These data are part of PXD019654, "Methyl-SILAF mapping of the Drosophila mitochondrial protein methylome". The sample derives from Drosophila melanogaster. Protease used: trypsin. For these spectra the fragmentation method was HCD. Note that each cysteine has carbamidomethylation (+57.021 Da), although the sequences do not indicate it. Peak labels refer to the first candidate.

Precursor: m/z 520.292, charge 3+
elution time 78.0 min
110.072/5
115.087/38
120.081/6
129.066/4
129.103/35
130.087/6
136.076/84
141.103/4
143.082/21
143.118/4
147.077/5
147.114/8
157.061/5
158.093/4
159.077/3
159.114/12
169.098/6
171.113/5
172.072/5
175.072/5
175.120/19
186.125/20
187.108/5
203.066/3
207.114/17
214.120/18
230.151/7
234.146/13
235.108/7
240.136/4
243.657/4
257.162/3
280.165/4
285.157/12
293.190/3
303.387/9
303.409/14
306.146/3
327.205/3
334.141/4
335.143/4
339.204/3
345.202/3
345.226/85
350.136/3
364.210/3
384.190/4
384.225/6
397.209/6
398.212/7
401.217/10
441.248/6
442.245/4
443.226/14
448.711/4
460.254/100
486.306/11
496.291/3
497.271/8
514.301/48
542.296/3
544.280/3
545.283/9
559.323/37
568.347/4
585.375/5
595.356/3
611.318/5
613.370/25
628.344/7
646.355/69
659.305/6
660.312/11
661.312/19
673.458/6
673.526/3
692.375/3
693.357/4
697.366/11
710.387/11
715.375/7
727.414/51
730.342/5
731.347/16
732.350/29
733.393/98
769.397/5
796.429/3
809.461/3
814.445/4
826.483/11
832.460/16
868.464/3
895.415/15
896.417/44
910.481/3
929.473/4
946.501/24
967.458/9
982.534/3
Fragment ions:
| m/z | ion |
|---|---|
| 175.12 | y1 |
| 345.23 | y3 |
| 460.25 | y4 |
| 559.32 | y5 |
| 280.17 | y5^2 |
| 646.36 | y6 |
| 733.39 | y7 |
| 832.46 | y8 |
| 946.50 | y9 |
| 230.15 | b2 |
| 401.22 | b4 |
| 514.30 | b5 |
| 613.37 | b6 |
| 727.41 | b7 |
| 364.21 | b7^2 |
| 826.48 | b8 |
| 158.09 | y1-NH3 |
| 442.25 | y4-H2O |
| 443.23 | y4-NH3 |
| 542.30 | y5-NH3 |
| 628.34 | y6-H2O |
| 715.38 | y7-H2O |
| 814.45 | y8-H2O |
| 929.47 | y9-NH3 |
| 384.19 | b4-NH3 |
| 496.29 | b5-H2O |
| 497.27 | b5-NH3 |
| 595.36 | b6-H2O |
| 710.39 | b7-NH3 |
| 809.46 | b8-NH3 |
| 982.53 | b10-H2O |
| 486.31 | a5 |
| 585.38 | a6 |
| 143.12 | int(GI-CO) |
| 147.08 | int(SS-CO) |
| 157.06 | int(SS-H2O) |
| 159.11 | int(VS-CO) |
| 169.10 | int(VS-H2O) |
| 171.11 | int(GI) |
| 172.07 | int(GN) |
| 175.07 | int(SS) |
| 186.13 | int(KG) |
| 187.11 | int(VS) |
| 214.12 | int(VN) |
| 285.16 | int(GNI) |
| 327.21 | int(NIV) |
| 384.23 | int(GNIV) |
| 441.25 | int(NIVN) |
ID: TKGNIVNVSSVN[+0.9840]GIR
Confidence in the match: 0.98
Modified residues: deamidation on N12 | Chemical formula: C65H115N21O23 | Monoisotopic mass: 1557.8475 Da | Share of listed intensity explained: 60% | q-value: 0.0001 | Precursor neutral mass: 1557.854 Da | Stretches of unproven order: T1-K2, G3-N4, G13-I14